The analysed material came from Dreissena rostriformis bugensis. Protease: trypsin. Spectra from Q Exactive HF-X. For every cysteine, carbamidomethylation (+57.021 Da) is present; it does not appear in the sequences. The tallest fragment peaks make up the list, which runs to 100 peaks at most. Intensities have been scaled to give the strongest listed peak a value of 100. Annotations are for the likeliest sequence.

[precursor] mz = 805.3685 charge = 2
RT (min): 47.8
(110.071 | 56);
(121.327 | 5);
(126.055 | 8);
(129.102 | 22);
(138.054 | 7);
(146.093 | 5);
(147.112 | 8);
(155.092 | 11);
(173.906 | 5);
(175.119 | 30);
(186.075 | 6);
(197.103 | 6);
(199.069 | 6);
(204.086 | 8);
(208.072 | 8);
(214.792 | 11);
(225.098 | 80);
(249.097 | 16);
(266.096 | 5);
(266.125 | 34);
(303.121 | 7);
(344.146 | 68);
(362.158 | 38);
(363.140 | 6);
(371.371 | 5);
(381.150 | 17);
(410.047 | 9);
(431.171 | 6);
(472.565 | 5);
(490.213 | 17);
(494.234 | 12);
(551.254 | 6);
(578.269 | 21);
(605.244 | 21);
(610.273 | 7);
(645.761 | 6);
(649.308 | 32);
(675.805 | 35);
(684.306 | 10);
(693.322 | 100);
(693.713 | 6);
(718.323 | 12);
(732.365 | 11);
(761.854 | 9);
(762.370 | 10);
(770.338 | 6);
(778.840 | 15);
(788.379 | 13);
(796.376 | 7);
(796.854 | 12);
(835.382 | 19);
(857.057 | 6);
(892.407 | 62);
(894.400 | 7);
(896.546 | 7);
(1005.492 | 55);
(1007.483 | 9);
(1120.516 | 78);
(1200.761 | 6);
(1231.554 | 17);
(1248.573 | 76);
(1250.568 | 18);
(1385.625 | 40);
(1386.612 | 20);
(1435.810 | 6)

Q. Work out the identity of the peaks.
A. 110.07: Imm-H, 175.12: y1, 197.10: a2, 225.10: b2, 266.13: internal HQ, 344.15: b3-H2O, 362.16: b3, 381.15: internal HQD, 490.21: b4, 494.23: internal HQDL, 578.27: y5, 605.24: b5, 649.31: y6, 684.31: y12-H2O++, 693.32: y12++, 718.32: b6, 761.85: y13++, 796.38: p-H2O++, 796.85: p-NH3++, 835.38: y7, 892.41: y8, 1005.49: y9, 1120.52: y10, 1231.55: y11-NH3, 1248.57: y11, 1385.63: y12

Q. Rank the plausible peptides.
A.
* SHHQDLGWAGSCVR, almost certain

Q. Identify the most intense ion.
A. The annotation at m/z 693.322 is y12++, which stands for the last 12 residues (HQDLGWAGSCVR), charge 2+.